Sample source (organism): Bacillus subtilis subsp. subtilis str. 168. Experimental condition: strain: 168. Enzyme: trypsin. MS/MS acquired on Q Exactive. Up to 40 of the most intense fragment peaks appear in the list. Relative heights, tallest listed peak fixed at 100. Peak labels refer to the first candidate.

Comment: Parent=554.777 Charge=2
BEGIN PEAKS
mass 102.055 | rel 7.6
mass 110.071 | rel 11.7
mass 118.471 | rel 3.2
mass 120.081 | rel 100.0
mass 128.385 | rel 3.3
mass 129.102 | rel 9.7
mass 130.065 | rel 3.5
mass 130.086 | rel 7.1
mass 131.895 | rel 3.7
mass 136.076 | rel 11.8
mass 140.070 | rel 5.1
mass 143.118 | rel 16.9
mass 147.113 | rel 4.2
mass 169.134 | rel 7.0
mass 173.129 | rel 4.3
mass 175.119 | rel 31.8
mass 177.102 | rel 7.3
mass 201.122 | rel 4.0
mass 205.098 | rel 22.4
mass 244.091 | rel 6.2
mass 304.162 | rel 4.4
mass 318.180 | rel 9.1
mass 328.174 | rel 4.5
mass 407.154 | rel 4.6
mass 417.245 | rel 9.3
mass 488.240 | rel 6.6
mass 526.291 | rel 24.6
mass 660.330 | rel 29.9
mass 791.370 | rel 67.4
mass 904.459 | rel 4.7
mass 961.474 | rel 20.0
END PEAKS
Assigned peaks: 120.08 is imm(F), 791.37 is y6, 175.12 is y1, 660.33 is y5, 205.10 is b2, 961.47 is y8, 417.25 is y3, 318.18 is b3, 102.06 is imm(E), 177.10 is a2, 244.09 is int. NE, 904.46 is y7, 304.16 is y2
Best hit: FGIMNELER
Certainty: very high, 99%
Modified residues: none
Molecular formula: C48H77N13O15S
Intensity explained: 70%
Bond coverage: 7 of 8
Protein: Histidine biosynthesis bifunctional protein HisIE (hisI, O34912)
Position in protein: 114-122
Order taken from the database: N5-E6